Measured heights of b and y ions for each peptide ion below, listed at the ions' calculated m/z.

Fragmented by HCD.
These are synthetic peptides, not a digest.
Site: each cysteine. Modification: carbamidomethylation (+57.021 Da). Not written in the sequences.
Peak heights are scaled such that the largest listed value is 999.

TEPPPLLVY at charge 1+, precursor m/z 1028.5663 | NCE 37
182.081 : 20 "y1"
231.098 : 140 "b2"
281.150 : 40 "y2"
328.150 : 40 "b3"
394.234 : 20 "y3"
425.203 : 50 "b4"
604.370 : 100 "y5"
701.423 : 999 "y6"
748.424 : 10 "b7"
798.476 : 340 "y7"

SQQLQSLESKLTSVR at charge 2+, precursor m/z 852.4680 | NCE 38
175.119 : 300 "y1"
216.098 : 999 "b2"
274.187 : 60 "y2"
344.156 : 639 "b3"
361.219 : 150 "y3"
457.241 : 150 "b4"
462.267 : 230 "y4"
516.806 : 10 "y9(2+)"
560.322 : 10 "y10(2+)"
575.351 : 190 "y5"
703.446 : 120 "y6"
790.478 : 420 "y7"
919.521 : 330 "y8"
1032.605 : 240 "y9"
1119.637 : 609 "y10"
1247.695 : 390 "y11"
1360.779 : 230 "y12"
1488.838 : 70 "y13"

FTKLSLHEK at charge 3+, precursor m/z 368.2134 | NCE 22
147.113 : 50 "y1"
207.111 : 150 "y3(2+)"
249.123 : 100 "b2"
276.155 : 50 "y2"
363.711 : 100 "y6(2+)"
413.214 : 200 "y3"
414.242 : 50 "b7(2+)"
427.758 : 599 "y7(2+)"
478.282 : 999 "y8(2+)"
526.298 : 50 "y4"
613.330 : 200 "y5"
726.414 : 300 "y6"

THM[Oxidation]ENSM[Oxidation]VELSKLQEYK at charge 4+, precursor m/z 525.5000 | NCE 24
147.113 : 48 "y1"
239.114 : 48 "b2"
310.176 : 95 "y2"
315.121 : 71 "b5(2+)"
358.637 : 119 "b6(2+)"
386.149 : 24 "b3"
412.899 : 71 "y10(3+)"
432.155 : 143 "b7(2+)"
448.248 : 119 "y7(2+)"
461.911 : 119 "y11(3+)"
481.689 : 48 "b8(2+)"
490.922 : 166 "y12(3+)"
504.790 : 380 "y8(2+)"
515.192 : 48 "b4"
546.210 : 48 "b9(2+)"
567.277 : 24 "y4"
569.311 : 833 "y9(2+)"
618.845 : 999 "y10(2+)"
629.235 : 143 "b5"
680.361 : 24 "y5"
692.363 : 166 "y11(2+)"
716.267 : 95 "b6"
735.879 : 71 "y12(2+)"
863.302 : 119 "b7"
895.488 : 24 "y7"

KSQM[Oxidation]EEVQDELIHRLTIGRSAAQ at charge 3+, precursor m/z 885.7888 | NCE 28
147.076 : 500 "y1"
605.344 : 333 "y11(2+)"
718.428 : 333 "y13(2+)"
782.950 : 999 "y14(2+)"
840.463 : 333 "y15(2+)"
904.492 : 666 "y16(2+)"
954.026 : 500 "y17(2+)"
1018.548 : 500 "y18(2+)"
1083.069 : 500 "y19(2+)"
1156.587 : 333 "y20(2+)"
1264.132 : 333 "y22(2+)"

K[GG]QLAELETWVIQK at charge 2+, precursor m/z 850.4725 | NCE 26
147.113 : 160 "y1"
275.171 : 210 "y2"
371.204 : 380 "b2"
388.255 : 380 "y3"
484.288 : 599 "b3"
487.324 : 140 "y4"
555.325 : 360 "b4"
673.403 : 150 "y5"
684.367 : 240 "b5"
774.451 : 200 "y6"
797.452 : 190 "b6"
903.493 : 290 "y7"
926.494 : 120 "b7"
1016.578 : 410 "y8"
1027.542 : 120 "b8"
1145.620 : 440 "y9"
1216.657 : 829 "y10"
1312.690 : 270 "b10"
1329.741 : 999 "y11"
1425.774 : 210 "b11"
1457.800 : 70 "y12"

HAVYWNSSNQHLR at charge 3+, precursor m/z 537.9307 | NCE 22
175.119 : 320 "y1"
209.103 : 639 "b2"
288.203 : 170 "y2"
308.172 : 240 "b3"
329.161 : 250 "b5(2+)"
334.185 : 210 "y5(2+)"
386.182 : 120 "b6(2+)"
421.217 : 420 "y7(2+)"
425.262 : 350 "y3"
429.698 : 200 "b7(2+)"
471.235 : 330 "b4"
478.239 : 150 "y8(2+)"
553.320 : 130 "y4"
571.279 : 160 "y9(2+)"
652.810 : 539 "y10(2+)"
657.314 : 250 "b5"
662.794 : 320 "b11(2+)"
667.363 : 500 "y5"
702.344 : 999 "y11(2+)"
719.337 : 170 "b12(2+)"
737.863 : 859 "y12(2+)"
754.395 : 500 "y6"
771.357 : 290 "b6"
841.427 : 420 "y7"
955.470 : 220 "y8"